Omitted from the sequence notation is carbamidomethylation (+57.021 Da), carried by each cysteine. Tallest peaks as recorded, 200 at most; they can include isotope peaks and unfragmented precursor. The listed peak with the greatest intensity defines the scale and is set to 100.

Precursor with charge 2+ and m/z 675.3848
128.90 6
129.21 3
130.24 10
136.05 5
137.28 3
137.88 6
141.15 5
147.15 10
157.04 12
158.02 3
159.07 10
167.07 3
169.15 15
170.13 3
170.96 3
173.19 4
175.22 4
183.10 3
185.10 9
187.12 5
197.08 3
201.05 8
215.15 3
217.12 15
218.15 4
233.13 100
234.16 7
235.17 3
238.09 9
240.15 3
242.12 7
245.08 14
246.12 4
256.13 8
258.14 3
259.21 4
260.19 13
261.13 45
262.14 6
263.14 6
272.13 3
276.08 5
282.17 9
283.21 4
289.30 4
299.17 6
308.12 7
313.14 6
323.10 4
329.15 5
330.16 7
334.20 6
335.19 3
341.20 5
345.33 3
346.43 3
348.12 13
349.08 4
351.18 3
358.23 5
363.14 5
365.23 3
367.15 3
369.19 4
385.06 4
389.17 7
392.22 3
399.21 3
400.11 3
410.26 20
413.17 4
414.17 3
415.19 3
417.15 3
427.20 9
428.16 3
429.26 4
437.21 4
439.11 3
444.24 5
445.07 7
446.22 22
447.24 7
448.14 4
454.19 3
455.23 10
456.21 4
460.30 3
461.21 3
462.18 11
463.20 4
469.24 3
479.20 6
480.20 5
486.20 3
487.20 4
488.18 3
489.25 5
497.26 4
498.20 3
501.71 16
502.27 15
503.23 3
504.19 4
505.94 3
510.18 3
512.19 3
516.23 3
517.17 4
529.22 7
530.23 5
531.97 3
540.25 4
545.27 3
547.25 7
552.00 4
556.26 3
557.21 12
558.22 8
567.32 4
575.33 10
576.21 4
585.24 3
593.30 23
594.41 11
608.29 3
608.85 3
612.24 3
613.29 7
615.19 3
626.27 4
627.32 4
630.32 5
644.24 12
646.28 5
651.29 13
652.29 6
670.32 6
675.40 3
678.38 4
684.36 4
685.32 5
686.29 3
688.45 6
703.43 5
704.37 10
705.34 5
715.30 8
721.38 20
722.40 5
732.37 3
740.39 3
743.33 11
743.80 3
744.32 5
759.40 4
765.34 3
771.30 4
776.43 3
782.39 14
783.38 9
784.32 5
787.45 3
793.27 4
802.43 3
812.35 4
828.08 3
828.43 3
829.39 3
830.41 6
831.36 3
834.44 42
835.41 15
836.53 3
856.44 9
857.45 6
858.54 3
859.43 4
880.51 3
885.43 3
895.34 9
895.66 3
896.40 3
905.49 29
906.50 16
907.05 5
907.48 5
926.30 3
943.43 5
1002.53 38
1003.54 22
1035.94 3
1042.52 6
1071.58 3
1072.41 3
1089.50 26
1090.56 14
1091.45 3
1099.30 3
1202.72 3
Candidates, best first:
1. FLSPALQFWLK (99%)
PTMs: none
Elemental formula: C69H100N14O14
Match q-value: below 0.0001
Protein match: DUF2993 domain-containing protein (Tery_1292, Q116F1)
Protein's organism: Trichodesmium erythraeum
Neutral mass: 1348.755 Da
Residues the ladder does not order: F1-L2
Peaks accounted for: y1 at 147.15, imm(W) at 159.07, a2 at 233.13, y2 at 260.19, b2 at 261.13, b3-H2O at 330.16, b3 at 348.12, b4-H2O at 427.20, b4-H2O isotope at 428.16, y3 at 446.22, y3 isotope at 447.24, y8²⁺ at 501.71, b5 at 516.23, y4-H2O at 575.33, y4 at 593.30, y4 isotope at 594.41, y5-NH3 at 704.37, y5-NH3 isotope at 705.34, y5 at 721.38, y5 isotope at 722.40, b7-NH3 at 740.39, y6 at 834.44, y6 isotope at 835.41, y7 at 905.49, y7 isotope at 906.50, y8 at 1002.53, y8 isotope at 1003.54, y9-H2O at 1071.58, y9 at 1089.50, b9 at 1090.56, b9 isotope at 1091.45

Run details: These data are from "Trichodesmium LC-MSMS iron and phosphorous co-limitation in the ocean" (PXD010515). Origin (species): Trichodesmium erythraeum IMS101. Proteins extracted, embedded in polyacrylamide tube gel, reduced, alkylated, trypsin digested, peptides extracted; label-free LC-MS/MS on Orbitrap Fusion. Sample details: strain: IMS101. The enzyme used for digestion was trypsin. What were the spectra measured on? Orbitrap Fusion. Low-resolution MS/MS; allow 0.5 m/z on fragment masses.